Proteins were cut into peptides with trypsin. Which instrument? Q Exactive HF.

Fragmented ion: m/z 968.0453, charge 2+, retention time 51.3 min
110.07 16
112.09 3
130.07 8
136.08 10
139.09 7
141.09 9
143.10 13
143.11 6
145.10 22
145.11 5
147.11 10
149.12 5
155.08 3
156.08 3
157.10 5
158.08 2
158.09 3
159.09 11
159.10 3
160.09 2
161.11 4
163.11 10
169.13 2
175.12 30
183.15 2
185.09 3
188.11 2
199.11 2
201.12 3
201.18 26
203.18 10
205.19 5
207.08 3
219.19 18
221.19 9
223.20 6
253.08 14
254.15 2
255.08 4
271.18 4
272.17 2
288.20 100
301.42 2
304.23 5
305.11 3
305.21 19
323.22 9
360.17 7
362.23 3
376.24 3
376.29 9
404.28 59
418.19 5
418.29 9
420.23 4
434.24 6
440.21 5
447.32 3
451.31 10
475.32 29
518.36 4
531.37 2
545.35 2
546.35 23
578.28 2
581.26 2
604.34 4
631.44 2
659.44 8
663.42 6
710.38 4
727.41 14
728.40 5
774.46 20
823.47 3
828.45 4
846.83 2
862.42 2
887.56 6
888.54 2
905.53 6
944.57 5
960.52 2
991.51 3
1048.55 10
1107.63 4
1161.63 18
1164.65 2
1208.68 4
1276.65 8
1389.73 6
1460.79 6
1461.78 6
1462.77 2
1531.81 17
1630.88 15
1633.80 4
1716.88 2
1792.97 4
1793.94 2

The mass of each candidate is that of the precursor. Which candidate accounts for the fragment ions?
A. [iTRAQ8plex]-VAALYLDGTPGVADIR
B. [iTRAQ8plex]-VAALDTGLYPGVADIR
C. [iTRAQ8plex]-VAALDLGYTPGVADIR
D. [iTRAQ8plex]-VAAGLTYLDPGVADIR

Answer: C, [iTRAQ8plex]-VAALDLGYTPGVADIR. Count the b and y ions that match: 14 for A, 14 for B, 20 for C and 10 for D.

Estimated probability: 0.99
Ion assignments:
mz,ion
175.12,y1 +R
288.20,y2 +I
727.41,y7
828.45,y8 +T
991.51,y9 +Y
1048.55,y10 +G
1161.63,y11 +L
1276.65,y12 +D
1389.73,y13 +L
1460.79,y14 +A
1531.81,y15 +A
404.28,b1 +[iTRAQ8plex]-V
475.32,b2 +A
546.35,b3 +A
659.44,b4 +L
774.46,b5 +D
887.56,b6 +L
944.57,b7 +G
1107.63,b8 +Y
1208.68,b9 +T
158.09,y1-17
271.18,y2-17
710.38,y7-17
376.29,a1
447.32,a2
518.36,a3
631.44,a4
155.08,int(PG)
157.10,int(GV)
199.11,int(TP)
254.15,int(PGV)
440.21,int(PGVAD)
112.09,R-17 immonium
136.08,Y immonium
1461.78,y14+i